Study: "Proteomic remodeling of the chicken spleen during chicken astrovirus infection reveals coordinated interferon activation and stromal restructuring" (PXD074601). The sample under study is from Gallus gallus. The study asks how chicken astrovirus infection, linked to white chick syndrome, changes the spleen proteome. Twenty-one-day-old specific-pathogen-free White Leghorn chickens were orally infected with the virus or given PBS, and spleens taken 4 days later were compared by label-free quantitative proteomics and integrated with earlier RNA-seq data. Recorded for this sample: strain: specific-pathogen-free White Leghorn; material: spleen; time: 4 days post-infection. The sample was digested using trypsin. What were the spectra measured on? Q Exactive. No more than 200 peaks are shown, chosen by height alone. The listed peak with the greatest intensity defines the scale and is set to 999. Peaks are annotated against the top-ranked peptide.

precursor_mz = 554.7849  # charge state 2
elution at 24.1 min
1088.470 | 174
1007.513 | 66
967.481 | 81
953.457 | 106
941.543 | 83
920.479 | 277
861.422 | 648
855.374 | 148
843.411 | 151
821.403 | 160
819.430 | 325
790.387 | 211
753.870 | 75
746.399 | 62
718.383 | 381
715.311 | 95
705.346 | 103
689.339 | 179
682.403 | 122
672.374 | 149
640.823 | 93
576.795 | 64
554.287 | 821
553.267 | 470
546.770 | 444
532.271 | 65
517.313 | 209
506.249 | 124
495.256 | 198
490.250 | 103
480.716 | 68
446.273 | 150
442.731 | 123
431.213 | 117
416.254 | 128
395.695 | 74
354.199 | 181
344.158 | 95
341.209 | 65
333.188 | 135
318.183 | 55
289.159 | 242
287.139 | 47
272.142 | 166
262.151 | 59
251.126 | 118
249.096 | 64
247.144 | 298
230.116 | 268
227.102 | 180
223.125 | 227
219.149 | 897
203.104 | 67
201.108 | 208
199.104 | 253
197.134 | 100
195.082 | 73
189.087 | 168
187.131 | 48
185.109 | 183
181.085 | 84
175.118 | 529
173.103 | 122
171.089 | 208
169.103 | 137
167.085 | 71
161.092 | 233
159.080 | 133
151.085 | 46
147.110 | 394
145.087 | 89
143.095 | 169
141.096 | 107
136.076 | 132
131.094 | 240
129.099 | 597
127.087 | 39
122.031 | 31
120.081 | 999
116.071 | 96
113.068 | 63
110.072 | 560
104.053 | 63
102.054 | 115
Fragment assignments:
175.118,y1
718.383,y7
819.430,y8
920.479,y9
161.092,a2
517.313,y5
495.256,y10-H2O 2+
189.087,b2
446.273,y4
333.188,y3
1007.513,y10
262.151,y2
Candidates, best first:
* TSTTSNALASR	99%
Modified residues: none
Formula: C43H77N15O19
Calculated mass: 1107.5520 Da
Precursor error: +2.9 ppm
Share of listed intensity explained: 17%
Bond coverage: 9 of 10
Organism: Gallus gallus
Precursor neutral mass: 1107.555 Da
Stretches of unproven order: S5-N6
Probable second peptide in the scan: FVATGHGQYK (2+, m/z 554.28): b2 247.144, b3 318.183, y6 689.339, y7 790.387, y8 861.422